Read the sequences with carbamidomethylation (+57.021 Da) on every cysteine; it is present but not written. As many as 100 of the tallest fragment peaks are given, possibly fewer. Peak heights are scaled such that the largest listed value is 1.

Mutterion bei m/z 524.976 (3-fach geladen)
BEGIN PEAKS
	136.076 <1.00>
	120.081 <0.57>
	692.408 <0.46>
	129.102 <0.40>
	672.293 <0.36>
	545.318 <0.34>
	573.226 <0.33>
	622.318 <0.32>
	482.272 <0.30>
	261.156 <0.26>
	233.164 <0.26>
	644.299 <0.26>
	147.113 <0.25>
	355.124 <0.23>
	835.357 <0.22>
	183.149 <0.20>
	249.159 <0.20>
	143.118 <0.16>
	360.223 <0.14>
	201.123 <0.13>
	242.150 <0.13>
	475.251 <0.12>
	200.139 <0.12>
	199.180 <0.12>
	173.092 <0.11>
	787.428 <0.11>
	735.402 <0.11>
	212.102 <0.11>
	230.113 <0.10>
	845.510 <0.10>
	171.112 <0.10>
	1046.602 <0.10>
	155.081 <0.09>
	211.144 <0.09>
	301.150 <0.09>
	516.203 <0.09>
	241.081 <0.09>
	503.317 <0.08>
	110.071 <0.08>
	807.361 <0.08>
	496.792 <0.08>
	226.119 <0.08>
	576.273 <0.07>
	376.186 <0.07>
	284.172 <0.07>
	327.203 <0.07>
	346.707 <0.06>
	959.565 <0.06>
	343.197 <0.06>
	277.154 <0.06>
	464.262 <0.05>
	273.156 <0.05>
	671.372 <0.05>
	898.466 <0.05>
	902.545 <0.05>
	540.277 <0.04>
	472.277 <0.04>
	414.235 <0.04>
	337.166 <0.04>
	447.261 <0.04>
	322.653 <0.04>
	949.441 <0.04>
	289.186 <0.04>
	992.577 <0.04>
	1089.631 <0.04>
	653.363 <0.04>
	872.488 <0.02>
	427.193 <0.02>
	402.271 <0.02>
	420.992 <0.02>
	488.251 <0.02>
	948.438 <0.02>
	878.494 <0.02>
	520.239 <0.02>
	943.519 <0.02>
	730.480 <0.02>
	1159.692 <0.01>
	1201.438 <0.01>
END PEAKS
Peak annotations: 692.408 (y6+) | 129.102 (y1-H2O+) | 482.272 (y4+) | 147.113 (y1+) | 242.150 (internal GAI) | 173.092 (b2+) | 212.102 (b3-H2O+) | 230.113 (b3+) | 1046.602 (y10+) | 155.081 (b2-H2O+) | 301.150 (b4+) | 110.071 (imm. H) | 284.172 (y2+) | 346.707 (y6++) | 959.565 (y9+) | 343.197 (internal TGAI) | 464.262 (y4-H2O+) | 273.156 (a4+) | 671.372 (b8+) | 902.545 (y8+) | 414.235 (b5+) | 653.363 (b8-H2O+) | 1159.692 (y11+)
Proposed sequence: ATGAIISGPIPLPTHK (prob. 0.99)
PTMs: none
Elemental formula: C72H121N19O20
Theoretical neutral mass: 1571.9035 Da
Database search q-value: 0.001
Observed mass: 1571.906 Da
Residues the ladder does not order: A1-T2, P9-I10, P11-L12, P13-T14

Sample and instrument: The proteins underwent trypsin digestion. Mass spectrometer: Q Exactive HF.